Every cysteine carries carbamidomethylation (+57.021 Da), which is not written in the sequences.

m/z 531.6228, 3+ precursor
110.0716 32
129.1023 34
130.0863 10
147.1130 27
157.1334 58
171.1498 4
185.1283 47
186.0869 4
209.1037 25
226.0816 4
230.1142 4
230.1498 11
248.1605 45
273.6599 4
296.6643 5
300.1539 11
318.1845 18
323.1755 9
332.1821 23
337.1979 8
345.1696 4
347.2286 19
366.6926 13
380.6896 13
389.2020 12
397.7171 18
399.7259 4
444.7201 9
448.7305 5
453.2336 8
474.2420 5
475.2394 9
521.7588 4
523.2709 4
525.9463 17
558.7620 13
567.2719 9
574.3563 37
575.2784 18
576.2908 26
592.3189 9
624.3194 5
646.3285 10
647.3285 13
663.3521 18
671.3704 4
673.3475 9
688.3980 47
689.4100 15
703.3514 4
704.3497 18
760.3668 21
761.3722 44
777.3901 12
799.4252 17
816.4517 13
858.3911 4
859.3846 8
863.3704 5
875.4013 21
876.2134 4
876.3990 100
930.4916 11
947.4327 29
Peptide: HAKPSAANQNGGIVTK (confident)
Formula: C67H113N23O22
Mass error: +2.2 ppm
Share of listed intensity explained: 51%
Bond coverage: 11 of 15
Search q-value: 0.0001
Identified fragments: Imm-H 110.0716, y(1)-H2O 129.1023, y(1)-NH3 130.0863, y(1) 147.1130, int. AN 186.0869, b(2) 209.1037, int. SAA 230.1142, y(2)-H2O 230.1498, y(2) 248.1605, b(6)^2 296.6643, b(7)-H2O^2 323.1755, b(7)^2 332.1821, b(3) 337.1979, y(3) 347.2286, b(8)-NH3^2 380.6896, b(8)^2 389.2020, y(8)-H2O^2 399.7259, b(9)-NH3^2 444.7201, b(9)^2 453.2336, parent-NH3^3 525.9463, b(12)-NH3^2 558.7620, b(12)^2 567.2719, y(6) 574.3563, b(6) 592.3189, b(7)-NH3 646.3285, b(7) 663.3521, y(7)-NH3 671.3704, b(14)^2 673.3475, y(7) 688.3980, b(8)-NH3 760.3668, b(8) 777.3901, y(8)-NH3 799.4252, y(8) 816.4517, y(9) 930.4916
Probable second peptide in the scan: LADGGATNQGR, 2+, precursor 530.26. Ions: b(2) 185.1283, b(3) 300.1539, y(4) 474.2420, y(7) 703.3514, y(9) 875.4013

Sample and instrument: The digestion used trypsin.